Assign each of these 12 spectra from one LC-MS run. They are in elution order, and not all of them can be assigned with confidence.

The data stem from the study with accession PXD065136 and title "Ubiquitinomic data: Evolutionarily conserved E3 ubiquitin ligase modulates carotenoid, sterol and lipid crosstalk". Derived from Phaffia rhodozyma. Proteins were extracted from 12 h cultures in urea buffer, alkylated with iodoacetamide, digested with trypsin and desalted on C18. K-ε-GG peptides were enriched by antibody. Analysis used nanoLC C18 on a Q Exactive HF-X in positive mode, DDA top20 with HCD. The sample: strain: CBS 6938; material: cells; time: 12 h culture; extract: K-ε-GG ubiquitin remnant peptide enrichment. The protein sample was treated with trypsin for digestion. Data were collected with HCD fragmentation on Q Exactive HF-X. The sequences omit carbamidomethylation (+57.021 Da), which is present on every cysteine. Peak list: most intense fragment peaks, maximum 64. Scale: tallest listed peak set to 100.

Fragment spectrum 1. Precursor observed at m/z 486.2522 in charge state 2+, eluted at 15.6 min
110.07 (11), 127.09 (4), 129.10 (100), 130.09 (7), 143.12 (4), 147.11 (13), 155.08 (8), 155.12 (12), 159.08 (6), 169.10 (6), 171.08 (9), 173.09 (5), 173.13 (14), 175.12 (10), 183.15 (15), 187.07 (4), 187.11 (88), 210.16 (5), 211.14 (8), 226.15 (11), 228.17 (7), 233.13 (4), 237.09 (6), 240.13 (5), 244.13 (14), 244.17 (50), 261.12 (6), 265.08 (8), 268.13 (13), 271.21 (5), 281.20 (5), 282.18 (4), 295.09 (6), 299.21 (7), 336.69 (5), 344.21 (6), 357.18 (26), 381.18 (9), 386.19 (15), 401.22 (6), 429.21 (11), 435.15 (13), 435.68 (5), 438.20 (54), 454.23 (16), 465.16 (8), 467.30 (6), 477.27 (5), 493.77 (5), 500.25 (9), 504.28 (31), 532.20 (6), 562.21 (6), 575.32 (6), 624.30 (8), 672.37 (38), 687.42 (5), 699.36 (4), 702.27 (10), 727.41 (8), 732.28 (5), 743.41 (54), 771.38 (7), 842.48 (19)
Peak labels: nothing assigned
Putative IDs: none found
Observed mass: 970.490 Da

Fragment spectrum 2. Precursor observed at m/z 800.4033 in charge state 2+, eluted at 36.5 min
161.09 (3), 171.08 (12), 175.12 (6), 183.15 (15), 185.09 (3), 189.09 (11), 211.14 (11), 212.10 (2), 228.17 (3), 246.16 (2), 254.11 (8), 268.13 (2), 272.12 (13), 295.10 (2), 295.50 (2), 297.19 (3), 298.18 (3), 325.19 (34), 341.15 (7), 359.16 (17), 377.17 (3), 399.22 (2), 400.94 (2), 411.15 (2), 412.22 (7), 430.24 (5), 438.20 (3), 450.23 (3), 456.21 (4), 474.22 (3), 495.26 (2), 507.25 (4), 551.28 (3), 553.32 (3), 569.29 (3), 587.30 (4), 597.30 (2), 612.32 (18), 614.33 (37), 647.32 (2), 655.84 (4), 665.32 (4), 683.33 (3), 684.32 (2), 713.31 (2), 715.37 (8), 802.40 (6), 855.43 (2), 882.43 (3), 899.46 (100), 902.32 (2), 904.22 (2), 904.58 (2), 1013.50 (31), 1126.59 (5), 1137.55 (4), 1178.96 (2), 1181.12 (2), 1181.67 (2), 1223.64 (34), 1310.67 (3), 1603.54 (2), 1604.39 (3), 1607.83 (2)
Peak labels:
899.46	y9
614.33	y6
325.19	internal PIN
1223.64	y12
1013.50	y10
612.32	y12++
359.16	b4-H2O
183.15	internal PI-CO
272.12	b3-H2O
171.08	b2-H2O
189.09	b2
211.14	internal PI
715.37	y7
412.22	internal SPIN
175.12	y1
802.40	y8
1126.59	y11
430.24	y4
655.84	y13++
507.25	y10++
456.21	b5-H2O
587.30	b6
161.09	a2
474.22	b5
683.33	b7-H2O
569.29	b6-H2O
882.43	y9-NH3
298.18	internal SPI
1310.67	y13
450.23	y9++
377.17	b4
185.09	internal SP
246.16	y2
684.32	b7-NH3
597.30	y6-NH3
399.22	internal TSPI
212.10	internal NP
Putative IDs:
1) STTSPINPSTPSPSAR - confident, 99%
Elemental formula: C66H110N20O26 | Intensity explained: 85% | Protein match: Ubiquinone biosynthesis O-methyltransferase, mitochondrial (COQ3, A0A0F7SQX3) | Organism: Phaffia rhodozyma | Observed mass: 1598.792 Da | Cleavage: one end was not made by the enzyme | Residues whose order the peaks leave open: S1-T2, P11-S12, P13-S14

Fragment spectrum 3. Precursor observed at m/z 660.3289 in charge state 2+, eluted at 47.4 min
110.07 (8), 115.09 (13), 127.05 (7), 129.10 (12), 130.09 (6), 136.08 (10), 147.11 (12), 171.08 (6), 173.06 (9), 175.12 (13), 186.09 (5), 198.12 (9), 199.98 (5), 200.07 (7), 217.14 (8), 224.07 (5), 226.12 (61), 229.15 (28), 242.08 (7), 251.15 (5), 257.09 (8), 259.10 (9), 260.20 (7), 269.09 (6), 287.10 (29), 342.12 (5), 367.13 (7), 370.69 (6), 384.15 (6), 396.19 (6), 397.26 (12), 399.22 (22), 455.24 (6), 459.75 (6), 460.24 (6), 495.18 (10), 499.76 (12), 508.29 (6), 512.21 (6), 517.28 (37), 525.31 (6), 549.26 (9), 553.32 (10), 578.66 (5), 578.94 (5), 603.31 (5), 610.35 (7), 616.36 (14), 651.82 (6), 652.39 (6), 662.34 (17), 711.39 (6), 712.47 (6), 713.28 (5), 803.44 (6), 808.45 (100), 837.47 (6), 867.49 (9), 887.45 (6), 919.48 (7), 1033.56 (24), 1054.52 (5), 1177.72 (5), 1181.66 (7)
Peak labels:
808.45	y6
226.12	internal PQ
517.28	y8++
287.10	b3
1033.56	y8
662.34	internal PWQHI
129.10	y1-H2O
397.26	y3
147.11	y1
495.18	b5-NH3
549.26	internal PWQH
198.12	internal PQ-CO
173.06	b2
259.10	a3
110.07	imm. H
367.13	b4-NH3
260.20	y2
919.48	y7-NH3
384.15	b4
269.09	b3-H2O
711.39	y5
525.31	y4
512.21	b5
508.29	y4-NH3
651.82	precursor-NH3++
460.24	y7-NH3++
130.09	y1-NH3
251.15	internal HI
Putative IDs:
1) N[+0.9840]GNPQPWQHIK - leaning, 80%
2) NGN[+0.9840]PQPWQHIK - doubtful, 5%
The peaks do not settle the modification site.
Protein match: NADH-ubiquinone reductase complex 1 MLRQ subunit (A0A0F7SXT2) | Organism: Phaffia rhodozyma | Observed mass: 1318.643 Da

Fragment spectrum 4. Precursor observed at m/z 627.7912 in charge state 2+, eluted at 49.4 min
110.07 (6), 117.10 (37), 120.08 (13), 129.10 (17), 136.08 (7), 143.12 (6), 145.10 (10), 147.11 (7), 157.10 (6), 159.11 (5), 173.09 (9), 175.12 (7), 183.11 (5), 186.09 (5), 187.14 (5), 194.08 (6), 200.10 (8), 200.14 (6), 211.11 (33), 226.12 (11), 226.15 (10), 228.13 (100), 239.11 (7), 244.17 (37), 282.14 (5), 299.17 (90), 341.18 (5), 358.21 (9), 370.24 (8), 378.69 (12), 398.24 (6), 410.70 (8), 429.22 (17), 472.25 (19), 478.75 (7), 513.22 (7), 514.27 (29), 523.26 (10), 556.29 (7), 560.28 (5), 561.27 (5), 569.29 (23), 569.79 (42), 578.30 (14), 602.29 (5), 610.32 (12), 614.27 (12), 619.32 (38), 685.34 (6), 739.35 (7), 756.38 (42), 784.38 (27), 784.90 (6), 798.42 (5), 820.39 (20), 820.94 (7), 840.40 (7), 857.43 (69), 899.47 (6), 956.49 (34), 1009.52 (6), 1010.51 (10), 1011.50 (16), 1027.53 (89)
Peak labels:
820.39	y7
120.08	imm. F
145.10	a2
173.09	b2
410.70	y7++
136.08	imm. Y
175.12	y1
560.28	y5
Putative IDs:
1) TAFDPYAQADR - tentative, 40%
Observed mass: 1253.568 Da

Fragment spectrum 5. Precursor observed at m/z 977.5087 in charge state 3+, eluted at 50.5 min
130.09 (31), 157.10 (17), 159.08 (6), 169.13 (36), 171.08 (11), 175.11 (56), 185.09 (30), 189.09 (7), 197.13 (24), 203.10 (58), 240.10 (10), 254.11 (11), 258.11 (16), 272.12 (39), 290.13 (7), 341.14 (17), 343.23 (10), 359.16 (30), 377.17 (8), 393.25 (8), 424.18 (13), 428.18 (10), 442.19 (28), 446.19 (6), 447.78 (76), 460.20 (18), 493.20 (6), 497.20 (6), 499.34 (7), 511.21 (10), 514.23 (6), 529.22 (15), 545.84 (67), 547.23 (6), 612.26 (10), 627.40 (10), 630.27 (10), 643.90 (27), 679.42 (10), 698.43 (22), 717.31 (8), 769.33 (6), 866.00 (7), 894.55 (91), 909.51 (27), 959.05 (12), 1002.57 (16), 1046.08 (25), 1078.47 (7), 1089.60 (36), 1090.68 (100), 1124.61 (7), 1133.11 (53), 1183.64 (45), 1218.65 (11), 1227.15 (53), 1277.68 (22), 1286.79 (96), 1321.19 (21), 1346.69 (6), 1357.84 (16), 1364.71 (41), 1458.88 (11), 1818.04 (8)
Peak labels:
1090.68	y10
1286.79	y12
894.55	y8
447.78	y8++
545.84	y10++
203.10	b2
175.11	a2
1133.11	y23++
1227.15	y25++
1183.64	y24++
1364.71	y28++
272.12	b3-H2O
1089.60	y22++
169.13	internal PV-CO
130.09	y1-NH3
359.16	b4-H2O
185.09	b2-H2O
643.90	y12++
909.51	y18++
1046.08	y21++
197.13	internal PV
1277.68	y26++
698.43	y6
1321.19	y27++
460.20	b5-H2O
1357.84	y13
1002.57	y20++
959.05	y19++
1218.65	y25-NH3++
171.08	internal TS-H2O
1458.88	y14
679.42	y13++
343.23	y3
627.40	y5
1818.04	y18
377.17	b4
393.25	internal PVPV
1124.61	y23-NH3++
866.00	y17++
290.13	b3
499.34	y4
189.09	internal TS
547.23	b6-H2O
Putative IDs:
1) TTSSTSTSSSSVSSGQTAPVPVPVAQRPVK - confident, 99%
Elemental formula: C122H208N36O47 | Intensity explained: 85% | Protein match: ornithine carbamoyltransferase (A0A0F7SHH6) | Organism: Phaffia rhodozyma | Observed mass: 2929.504 Da | Cleavage: one end was not made by the enzyme | Residues whose order the peaks leave open: S14-Q16, P19-V20, P21-V22, P23-V24, P28-K30

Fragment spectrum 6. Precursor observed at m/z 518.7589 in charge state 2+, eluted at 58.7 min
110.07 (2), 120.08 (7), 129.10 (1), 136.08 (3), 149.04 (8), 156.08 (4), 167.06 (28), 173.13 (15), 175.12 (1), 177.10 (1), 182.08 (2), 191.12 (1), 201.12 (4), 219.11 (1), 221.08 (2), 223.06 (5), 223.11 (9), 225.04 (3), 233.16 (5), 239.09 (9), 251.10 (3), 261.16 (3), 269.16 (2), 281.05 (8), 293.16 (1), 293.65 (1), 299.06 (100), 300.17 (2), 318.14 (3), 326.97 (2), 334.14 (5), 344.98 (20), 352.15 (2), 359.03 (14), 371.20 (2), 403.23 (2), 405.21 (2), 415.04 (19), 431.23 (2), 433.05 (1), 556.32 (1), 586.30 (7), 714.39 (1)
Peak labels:
223.11	a2
586.30	y5
334.14	b3-H2O
156.08	y1
251.10	b2
136.08	imm. Y
352.15	b3
269.16	y2
110.07	imm. H
293.65	y5++
Putative IDs:
1) SYTVPGYLH - leaning, 70%
Observed mass: 1035.503 Da

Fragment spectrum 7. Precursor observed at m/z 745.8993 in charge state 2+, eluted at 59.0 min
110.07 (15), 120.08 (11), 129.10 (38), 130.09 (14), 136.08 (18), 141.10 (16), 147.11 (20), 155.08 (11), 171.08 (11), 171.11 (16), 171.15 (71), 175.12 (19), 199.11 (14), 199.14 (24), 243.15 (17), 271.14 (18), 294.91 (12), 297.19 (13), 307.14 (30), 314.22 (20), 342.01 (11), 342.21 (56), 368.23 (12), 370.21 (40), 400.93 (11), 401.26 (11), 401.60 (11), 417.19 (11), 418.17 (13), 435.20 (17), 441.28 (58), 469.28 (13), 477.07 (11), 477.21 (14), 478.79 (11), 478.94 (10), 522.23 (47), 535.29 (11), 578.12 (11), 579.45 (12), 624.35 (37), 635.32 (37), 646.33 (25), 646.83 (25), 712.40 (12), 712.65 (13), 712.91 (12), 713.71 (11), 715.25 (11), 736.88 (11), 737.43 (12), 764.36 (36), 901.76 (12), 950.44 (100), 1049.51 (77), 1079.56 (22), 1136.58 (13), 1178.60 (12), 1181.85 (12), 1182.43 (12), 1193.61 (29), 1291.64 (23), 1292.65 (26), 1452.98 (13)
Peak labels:
950.44	y7
1049.51	y8
171.15	a2
441.28	b3
342.21	internal VK[+114.0429]
522.23	y4
129.10	y1-H2O
635.32	y5
764.36	y6
307.14	y2
1292.65	y9 13C
646.83	y9++ 13C
646.33	y9++
199.14	b2
1291.64	y9
147.11	y1
314.22	internal VK[+114.0429]-CO
435.20	y3
130.09	y1-NH3
418.17	y3-NH3
736.88	precursor-NH3++
417.19	y3-H2O
Putative IDs:
1) VVK[+114.0429]VWELSQCK at M+1 - confident, 99%
Elemental formula: C66H108N18O19S | Intensity explained: 56% | Protein match: G protein beta subunit-like protein (A0A0F7SLI5) | Organism: Phaffia rhodozyma | Observed mass: 1489.784 Da (M+1 peak) | Residues whose order the peaks leave open: none

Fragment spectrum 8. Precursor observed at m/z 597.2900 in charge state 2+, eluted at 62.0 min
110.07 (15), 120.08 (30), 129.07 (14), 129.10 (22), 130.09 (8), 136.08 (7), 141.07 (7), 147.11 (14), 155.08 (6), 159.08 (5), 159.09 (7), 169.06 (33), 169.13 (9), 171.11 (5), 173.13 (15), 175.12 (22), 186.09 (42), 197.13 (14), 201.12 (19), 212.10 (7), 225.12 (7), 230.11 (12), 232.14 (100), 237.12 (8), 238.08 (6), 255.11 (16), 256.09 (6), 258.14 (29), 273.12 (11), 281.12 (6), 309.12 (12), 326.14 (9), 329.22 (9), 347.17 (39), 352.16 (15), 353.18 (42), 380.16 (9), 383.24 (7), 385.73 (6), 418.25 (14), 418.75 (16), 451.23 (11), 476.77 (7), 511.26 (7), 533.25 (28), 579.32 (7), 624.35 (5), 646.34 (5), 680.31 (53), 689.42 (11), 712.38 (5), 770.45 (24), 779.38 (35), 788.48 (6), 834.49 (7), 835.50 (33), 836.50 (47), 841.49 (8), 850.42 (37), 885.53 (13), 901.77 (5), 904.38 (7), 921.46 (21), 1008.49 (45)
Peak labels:
232.14	y2
680.31	y5
1008.49	y9
186.09	b2
347.17	y3
850.42	y7
779.38	y6
169.06	b2-NH3
120.08	imm. F
533.25	y4
175.12	y1
921.46	y8
255.11	b3-H2O
230.11	internal SAA
273.12	b3
326.14	b4-H2O
159.09	imm. W
212.10	internal SAA-H2O
141.07	internal SA-H2O
256.09	b3-NH3
171.11	internal AV
159.08	internal SA
Putative IDs:
1) GQSAAVFWN[+0.9840]GR - confident, 99%
Elemental formula: C53H76N16O16 | Intensity explained: 52% | Protein match: Eukaryotic translation initiation factor 3 subunit B (PRT1, A0A0F7SQ31) | Organism: Phaffia rhodozyma | Observed mass: 1192.565 Da | Residues whose order the peaks leave open: G1-Q2

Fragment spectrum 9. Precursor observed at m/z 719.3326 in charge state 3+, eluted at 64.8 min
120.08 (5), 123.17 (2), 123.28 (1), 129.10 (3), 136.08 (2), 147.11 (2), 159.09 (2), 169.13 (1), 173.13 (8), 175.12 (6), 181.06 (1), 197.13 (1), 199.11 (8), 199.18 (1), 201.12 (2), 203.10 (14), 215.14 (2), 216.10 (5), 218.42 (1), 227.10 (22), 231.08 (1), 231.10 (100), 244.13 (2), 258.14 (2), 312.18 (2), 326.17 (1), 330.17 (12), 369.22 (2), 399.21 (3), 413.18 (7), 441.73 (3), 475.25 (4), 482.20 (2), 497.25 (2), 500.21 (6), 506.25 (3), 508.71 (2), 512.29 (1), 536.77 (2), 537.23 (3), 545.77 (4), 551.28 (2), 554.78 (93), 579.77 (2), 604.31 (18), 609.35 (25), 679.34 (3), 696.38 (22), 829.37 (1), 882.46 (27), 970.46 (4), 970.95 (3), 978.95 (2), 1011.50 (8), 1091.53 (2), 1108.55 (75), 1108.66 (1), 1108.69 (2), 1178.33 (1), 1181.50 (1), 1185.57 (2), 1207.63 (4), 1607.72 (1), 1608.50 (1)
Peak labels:
604.31	y6-H2O
216.10	b2
120.08	imm. F
970.46	y10
129.10	y1-H2O
679.34	y7
970.95	y18++
537.23	b9++
147.11	y1
551.28	y5
136.08	imm. Y
508.71	b8++
Putative IDs:
1) SQYSHEHFGLSGFGASGPYK - fairly confident, 90%
Elemental formula: C98H134N26O30 | Intensity explained: 9% | Protein match: Transketolase (A0A0F7SRS6) | Organism: Phaffia rhodozyma | Observed mass: 2154.976 Da | Cleavage: one end was not made by the enzyme | Residues whose order the peaks leave open: S1-Q2, Y3-F8, S11-F13, G14-A15, S16-Y19

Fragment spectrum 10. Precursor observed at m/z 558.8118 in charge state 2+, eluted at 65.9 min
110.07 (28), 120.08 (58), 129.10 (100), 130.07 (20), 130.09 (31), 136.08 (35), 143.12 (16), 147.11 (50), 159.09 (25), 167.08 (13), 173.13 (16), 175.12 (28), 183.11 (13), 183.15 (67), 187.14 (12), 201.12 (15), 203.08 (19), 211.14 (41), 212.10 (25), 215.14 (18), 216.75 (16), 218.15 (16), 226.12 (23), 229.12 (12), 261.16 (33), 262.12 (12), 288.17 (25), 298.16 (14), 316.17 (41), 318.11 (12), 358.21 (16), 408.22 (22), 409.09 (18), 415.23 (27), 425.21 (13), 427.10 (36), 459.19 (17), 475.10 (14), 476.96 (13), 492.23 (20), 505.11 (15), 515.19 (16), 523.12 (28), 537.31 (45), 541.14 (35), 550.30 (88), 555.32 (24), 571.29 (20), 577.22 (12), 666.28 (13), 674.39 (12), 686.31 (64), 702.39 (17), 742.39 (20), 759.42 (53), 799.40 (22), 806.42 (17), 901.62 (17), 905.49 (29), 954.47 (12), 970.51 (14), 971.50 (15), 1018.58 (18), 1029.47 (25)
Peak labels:
129.10	y1-H2O
550.30	precursor-NH3++
120.08	imm. F
759.42	b6
147.11	y1
537.31	b4-H2O
261.16	y2
130.09	y1-NH3
415.23	y4
555.32	b4
742.39	b6-NH3
702.39	b5
358.21	y3
970.51	b8
425.21	b3-NH3
674.39	a5
Putative IDs:
1) [+43.0058]-RIEIFGPNK - tentative, 50%
Observed mass: 1115.609 Da

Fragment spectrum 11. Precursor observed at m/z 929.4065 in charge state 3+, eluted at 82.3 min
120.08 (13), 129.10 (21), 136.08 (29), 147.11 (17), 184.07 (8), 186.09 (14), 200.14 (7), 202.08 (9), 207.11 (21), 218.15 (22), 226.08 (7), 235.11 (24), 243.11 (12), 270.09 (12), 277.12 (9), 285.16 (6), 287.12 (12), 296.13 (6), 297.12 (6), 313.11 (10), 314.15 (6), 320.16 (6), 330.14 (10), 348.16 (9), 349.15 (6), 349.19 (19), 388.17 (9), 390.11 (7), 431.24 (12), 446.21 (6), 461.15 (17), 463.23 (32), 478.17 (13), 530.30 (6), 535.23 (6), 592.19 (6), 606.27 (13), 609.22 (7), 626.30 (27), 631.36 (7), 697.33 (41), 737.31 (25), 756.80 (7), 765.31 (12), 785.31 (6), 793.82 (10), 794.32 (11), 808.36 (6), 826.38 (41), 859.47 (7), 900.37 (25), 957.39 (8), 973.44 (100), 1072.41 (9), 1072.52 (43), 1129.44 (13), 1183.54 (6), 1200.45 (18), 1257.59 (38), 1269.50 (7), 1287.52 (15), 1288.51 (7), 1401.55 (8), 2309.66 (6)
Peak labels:
973.44	y8
1072.52	y9
697.33	y6
826.38	y7
1257.59	y11
463.23	y4
136.08	imm. Y
626.30	y5
900.37	b7
737.31	b6
235.11	internal AY
218.15	y2
129.10	y1-H2O
207.11	internal AY-CO
349.19	y3
147.11	y1
1287.52	b12
186.09	internal QG
1129.44	b10
120.08	imm. F
765.31	b14++
243.11	internal NQ
794.32	b15++ 13C
793.82	b15++
330.14	internal SNQ
202.08	internal SN
1072.41	b9
277.12	internal FE
348.16	internal FEA
1401.55	b13
184.07	internal SN-H2O
957.39	b8
200.14	y2-H2O
756.80	b14-NH3++
1269.50	b12-H2O
349.15	internal AYN
785.31	b15-NH3++
314.15	internal QGQ
446.21	y4-NH3
808.36	y7-H2O
285.16	internal GQV
1183.54	y10-NH3
Putative IDs:
1) KCT[-18.0106]FAM[+15.9949]YGDGASNQGQVFEAYNMAK - fairly confident, 85%
Elemental formula: C120H176N32O39S3 | Intensity explained: 79% | Protein match: Pyruvate dehydrogenase E1 component subunit alpha (A0A0F7SLV6) | Organism: Phaffia rhodozyma | Observed mass: 2785.198 Da | Residues whose order the peaks leave open: K1-M6, A11-S12

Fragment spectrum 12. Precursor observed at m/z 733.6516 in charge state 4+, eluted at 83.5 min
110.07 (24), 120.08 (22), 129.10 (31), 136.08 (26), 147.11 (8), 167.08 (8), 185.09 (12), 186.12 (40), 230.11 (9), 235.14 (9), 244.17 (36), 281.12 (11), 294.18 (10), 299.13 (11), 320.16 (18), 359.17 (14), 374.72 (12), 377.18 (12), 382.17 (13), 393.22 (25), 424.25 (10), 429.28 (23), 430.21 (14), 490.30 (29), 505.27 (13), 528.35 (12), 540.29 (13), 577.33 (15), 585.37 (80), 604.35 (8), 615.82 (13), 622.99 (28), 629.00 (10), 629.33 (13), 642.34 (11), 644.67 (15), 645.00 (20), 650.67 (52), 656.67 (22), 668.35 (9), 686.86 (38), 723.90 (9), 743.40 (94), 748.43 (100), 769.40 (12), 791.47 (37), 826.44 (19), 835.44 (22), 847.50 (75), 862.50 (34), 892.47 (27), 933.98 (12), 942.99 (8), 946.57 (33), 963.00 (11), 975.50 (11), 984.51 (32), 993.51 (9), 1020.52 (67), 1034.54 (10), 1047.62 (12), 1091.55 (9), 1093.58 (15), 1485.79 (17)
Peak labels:
748.43	y7
743.40	b13++
585.37	y6
847.50	y8
186.12	internal GK
686.86	b12++
244.17	y2
946.57	y9
984.51	b18-H2O++
129.10	y1-H2O
892.47	b16++
136.08	imm. Y
393.22	b3
110.07	imm. H
429.28	y4
120.08	imm. F
835.44	b15++
826.44	b15-H2O++
320.16	internal VYG
1485.79	b13
1093.58	b9
359.17	internal FQT-H2O
615.82	b10++
540.29	b4
629.33	b17+++ 13C
377.18	internal FQT
933.98	b17-H2O++
1047.62	y10
374.72	y7++
769.40	b6
185.09	internal PS
528.35	y5
642.34	b11-H2O++
281.12	internal PSN-H2O
299.13	internal PSN
424.25	y8++
1034.54	b19-NH3++
629.00	b17+++
993.51	b18++
230.11	internal QT
668.35	b5
723.90	y14++
147.11	y1
942.99	b17++
167.08	internal PS-H2O
Putative IDs:
1) [+43.0058]-VLHFQTPQVHAALPSNTTVVYGVGKPK - leaning, 75%
Observed mass: 2930.577 Da